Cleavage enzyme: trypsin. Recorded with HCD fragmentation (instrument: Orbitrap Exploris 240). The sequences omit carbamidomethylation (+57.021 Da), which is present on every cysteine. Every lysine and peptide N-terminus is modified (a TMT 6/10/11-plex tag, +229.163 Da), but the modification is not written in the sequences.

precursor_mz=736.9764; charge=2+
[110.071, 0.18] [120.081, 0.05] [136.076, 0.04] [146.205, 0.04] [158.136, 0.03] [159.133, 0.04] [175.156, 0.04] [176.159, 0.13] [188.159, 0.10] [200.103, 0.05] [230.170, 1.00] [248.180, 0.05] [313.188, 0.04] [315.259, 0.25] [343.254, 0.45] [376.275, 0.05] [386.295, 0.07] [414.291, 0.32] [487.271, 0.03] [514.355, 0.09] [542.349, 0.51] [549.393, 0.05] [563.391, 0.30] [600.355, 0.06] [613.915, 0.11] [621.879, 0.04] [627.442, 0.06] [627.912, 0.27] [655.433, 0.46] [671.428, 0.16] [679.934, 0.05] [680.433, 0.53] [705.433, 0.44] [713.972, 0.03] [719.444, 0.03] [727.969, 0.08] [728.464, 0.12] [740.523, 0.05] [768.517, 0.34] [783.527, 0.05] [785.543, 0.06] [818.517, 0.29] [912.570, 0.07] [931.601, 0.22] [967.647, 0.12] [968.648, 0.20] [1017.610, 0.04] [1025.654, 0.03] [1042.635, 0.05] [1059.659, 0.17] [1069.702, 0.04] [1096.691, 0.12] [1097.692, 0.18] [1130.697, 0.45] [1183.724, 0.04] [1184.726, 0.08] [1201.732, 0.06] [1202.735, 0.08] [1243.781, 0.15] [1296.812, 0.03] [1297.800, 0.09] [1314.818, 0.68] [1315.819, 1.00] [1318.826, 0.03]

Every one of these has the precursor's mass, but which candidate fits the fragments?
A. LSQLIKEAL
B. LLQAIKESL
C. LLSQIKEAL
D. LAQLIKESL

Answer: D

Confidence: 0.99
Assignments: 705.433 is y4, 818.517 is y5, 931.601 is y6, 1059.659 is y7, 1130.697 is y8, 343.254 is b1, 414.291 is b2, 542.349 is b3, 655.433 is b4, 768.517 is b5, 563.391 is b6++, 627.912 is b7++, 671.428 is b8++, 1042.635 is y7-NH3, 315.259 is a1, 386.295 is a2, 514.355 is a3, 627.442 is a4, 740.523 is a5, 727.969 is precursor-H2O++, 728.464 is precursor-NH3++, 200.103 is int AQ, 313.188 is int AQL, 230.170 is tag ion